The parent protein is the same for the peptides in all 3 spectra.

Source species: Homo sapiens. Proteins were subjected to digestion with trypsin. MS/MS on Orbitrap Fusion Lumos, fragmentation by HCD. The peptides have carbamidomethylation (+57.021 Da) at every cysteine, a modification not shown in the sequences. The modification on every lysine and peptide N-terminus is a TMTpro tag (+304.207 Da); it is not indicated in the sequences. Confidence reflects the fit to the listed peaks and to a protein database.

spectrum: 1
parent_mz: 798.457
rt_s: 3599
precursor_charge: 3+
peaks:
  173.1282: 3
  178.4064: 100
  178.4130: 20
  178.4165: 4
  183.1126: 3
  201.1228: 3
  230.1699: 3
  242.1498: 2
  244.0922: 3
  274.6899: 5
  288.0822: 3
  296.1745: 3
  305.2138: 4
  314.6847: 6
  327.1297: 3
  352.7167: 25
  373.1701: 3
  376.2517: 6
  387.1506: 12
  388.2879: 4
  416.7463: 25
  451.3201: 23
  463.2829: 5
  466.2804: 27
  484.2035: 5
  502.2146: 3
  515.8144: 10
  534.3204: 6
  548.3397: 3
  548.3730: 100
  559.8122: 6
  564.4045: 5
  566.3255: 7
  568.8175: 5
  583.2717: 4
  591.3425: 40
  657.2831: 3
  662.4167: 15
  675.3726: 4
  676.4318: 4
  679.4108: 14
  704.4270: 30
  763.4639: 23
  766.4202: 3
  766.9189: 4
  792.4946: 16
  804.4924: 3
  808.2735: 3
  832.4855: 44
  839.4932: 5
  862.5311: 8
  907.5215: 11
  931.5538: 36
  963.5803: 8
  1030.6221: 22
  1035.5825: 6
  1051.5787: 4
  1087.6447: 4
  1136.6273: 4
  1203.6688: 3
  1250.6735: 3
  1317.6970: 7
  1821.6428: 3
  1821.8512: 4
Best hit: ASAGIQVVGDDLTVTNPK
Probability correct: 0.99
Fragment annotation: 548.3730 -> y2, 832.4855 -> b6, 591.3425 -> b4, 931.5538 -> b7, 704.4270 -> b5, 763.4639 -> y4, 451.3201 -> y1, 1030.6221 -> b8, 662.4167 -> y3, 387.1506 -> VGDD internal, 963.5803 -> y6, 862.5311 -> y5, 1317.6970 -> b11, 376.2517 -> b1, 534.3204 -> b3, 274.6899 -> y2^2, 463.2829 -> b2, 1087.6447 -> b9, 305.2138 -> whole tag, 676.4318 -> a5, 201.1228 -> TV internal, 804.4924 -> a6, 288.0822 -> GDD internal, 173.1282 -> TV-CO internal, 183.1126 -> TV-H2O internal, 242.1498 -> IQ internal

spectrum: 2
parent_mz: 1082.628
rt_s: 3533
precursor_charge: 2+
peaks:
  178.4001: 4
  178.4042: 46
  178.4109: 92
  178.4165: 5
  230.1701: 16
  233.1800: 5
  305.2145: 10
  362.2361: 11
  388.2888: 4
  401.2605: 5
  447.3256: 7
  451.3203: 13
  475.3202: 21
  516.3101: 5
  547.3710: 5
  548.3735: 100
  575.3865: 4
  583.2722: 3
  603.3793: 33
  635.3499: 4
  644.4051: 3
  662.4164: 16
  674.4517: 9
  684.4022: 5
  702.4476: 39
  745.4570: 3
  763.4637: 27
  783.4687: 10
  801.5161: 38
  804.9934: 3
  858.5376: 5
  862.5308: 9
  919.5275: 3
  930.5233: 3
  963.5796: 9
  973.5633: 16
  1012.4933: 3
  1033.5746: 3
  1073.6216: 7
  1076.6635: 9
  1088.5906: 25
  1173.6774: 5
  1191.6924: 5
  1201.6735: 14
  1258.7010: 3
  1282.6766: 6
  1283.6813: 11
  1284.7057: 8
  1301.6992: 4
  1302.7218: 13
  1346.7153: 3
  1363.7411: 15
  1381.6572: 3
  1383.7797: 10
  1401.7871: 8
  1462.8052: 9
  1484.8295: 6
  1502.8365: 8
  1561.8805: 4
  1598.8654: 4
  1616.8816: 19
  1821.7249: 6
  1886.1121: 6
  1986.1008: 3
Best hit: GIQVVGDDLTVTNPK
Probability correct: 0.99
Fragment annotation: 548.3735 -> y2, 702.4476 -> b4, 801.5161 -> b5, 603.3793 -> b3, 763.4637 -> y4, 1088.5906 -> b8, 475.3202 -> b2, 1616.8816 -> b13, 662.4164 -> y3, 973.5633 -> b7, 1363.7411 -> y10, 1201.6735 -> b9, 1302.7218 -> b10, 451.3203 -> y1, 362.2361 -> b1, 305.2145 -> whole tag, 1383.7797 -> b11-H2O, 963.5796 -> y6, 862.5308 -> y5, 1462.8052 -> y11, 674.4517 -> a4, 1076.6635 -> y7, 1401.7871 -> b11, 1502.8365 -> b12, 1284.7057 -> b10-H2O, 447.3256 -> a2, 1073.6216 -> precursor-H2O^2, 1484.8295 -> b12-H2O, 1173.6774 -> y8-H2O, 1191.6924 -> y8, 858.5376 -> b6, 1561.8805 -> y12, 1598.8654 -> b13-H2O, 575.3865 -> a3, 1346.7153 -> y10-NH3, 745.4570 -> y4-H2O, 644.4051 -> y3-H2O

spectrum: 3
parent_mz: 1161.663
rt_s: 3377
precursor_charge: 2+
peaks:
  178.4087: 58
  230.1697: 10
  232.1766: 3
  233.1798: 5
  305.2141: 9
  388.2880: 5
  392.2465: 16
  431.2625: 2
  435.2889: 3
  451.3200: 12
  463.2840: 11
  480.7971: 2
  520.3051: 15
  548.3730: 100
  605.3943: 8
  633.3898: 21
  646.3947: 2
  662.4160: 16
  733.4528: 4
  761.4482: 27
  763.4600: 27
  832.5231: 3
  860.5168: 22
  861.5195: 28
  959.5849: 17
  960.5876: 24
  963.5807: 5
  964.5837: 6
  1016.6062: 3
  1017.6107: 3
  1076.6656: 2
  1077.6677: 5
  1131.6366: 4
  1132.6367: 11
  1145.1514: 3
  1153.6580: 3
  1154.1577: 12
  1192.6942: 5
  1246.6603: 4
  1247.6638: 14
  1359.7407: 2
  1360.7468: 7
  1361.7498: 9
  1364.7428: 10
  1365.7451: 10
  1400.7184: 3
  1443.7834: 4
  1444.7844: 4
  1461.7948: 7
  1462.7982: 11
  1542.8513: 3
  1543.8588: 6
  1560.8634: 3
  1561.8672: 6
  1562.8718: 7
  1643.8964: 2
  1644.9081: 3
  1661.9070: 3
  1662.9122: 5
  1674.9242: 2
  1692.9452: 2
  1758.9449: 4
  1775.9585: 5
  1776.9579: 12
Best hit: SAGIQVVGDDLTVTNPK
Probability correct: 0.99
Fragment annotation: 548.3730 -> y2, 761.4482 -> b5, 763.4600 -> y4, 860.5168 -> b6, 633.3898 -> b4, 959.5849 -> b7, 662.4160 -> y3, 392.2465 -> b1, 520.3051 -> b3, 451.3200 -> y1, 1462.7982 -> y11, 463.2840 -> b2, 305.2141 -> whole tag, 605.3943 -> a4, 1562.8718 -> y12 isotope, 1561.8672 -> y12, 1543.8588 -> y12-H2O, 963.5807 -> y6, 1444.7844 -> y11-H2O, 1246.6603 -> b10, 1131.6366 -> b9, 733.4528 -> a5, 1017.6107 -> b8 isotope, 832.5231 -> a6, 1016.6062 -> b8, 435.2889 -> a2, 1644.9081 -> b14-NH3 isotope, 1076.6656 -> y7, 1359.7407 -> b11, 1643.8964 -> b14-NH3

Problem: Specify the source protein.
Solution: Alpha-enolase (ENO1, P06733).

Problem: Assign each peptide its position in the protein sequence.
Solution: ASAGIQVVGDDLTVTNPK (309-326), SAGIQVVGDDLTVTNPK (310-326), GIQVVGDDLTVTNPK (312-326).

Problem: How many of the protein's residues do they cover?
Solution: Together they cover 18 out of 434 residues (4%).